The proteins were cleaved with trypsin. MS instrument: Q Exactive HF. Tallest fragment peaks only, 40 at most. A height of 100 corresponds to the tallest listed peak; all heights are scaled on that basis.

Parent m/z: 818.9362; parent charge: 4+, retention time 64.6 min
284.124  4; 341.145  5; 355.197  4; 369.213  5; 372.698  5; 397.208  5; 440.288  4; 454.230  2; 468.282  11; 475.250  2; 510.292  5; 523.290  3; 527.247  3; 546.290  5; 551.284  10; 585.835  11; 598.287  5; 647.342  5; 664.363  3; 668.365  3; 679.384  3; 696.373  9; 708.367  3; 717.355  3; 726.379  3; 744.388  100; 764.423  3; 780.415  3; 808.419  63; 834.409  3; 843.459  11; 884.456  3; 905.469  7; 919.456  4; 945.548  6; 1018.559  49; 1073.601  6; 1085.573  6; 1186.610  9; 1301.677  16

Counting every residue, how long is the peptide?
The peptide has 31 residues.

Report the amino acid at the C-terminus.
K = lysine.

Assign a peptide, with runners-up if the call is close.
LPSAVPGGEPIPEGLLWLLM(+15.99)TNQVPTAEQAK
Posterior probability: 0.99

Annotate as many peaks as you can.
[(475.250, "y4"), (546.290, "y5"), (647.342, "y6"), (744.388, "y7"), (372.698, "y7^2+"), (843.459, "y8"), (1085.573, "y10"), (1186.610, "y11"), (780.415, "y14^2+"), (369.213, "b4"), (468.282, "b5"), (679.384, "b8"), (808.419, "b9"), (905.469, "b10"), (1018.559, "b11"), (1301.677, "b14"), (726.379, "y7-H2O"), (440.288, "a5"), (284.124, "internal-GEP"), (341.145, "internal-PGGE"), (355.197, "internal-PSAV"), (397.208, "internal-GEPI"), (510.292, "internal-PEGLL"), (527.247, "internal-PTAEQ"), (551.284, "internal-PGGEPI"), (598.287, "internal-PTAEQA"), (696.373, "internal-PEGLLW")]

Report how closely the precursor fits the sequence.
That is an error of -0.2 ppm, since the calculated m/z is 818.9363.

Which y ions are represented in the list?
y4, y5, y6, y7, y8, y10, y11 and y14.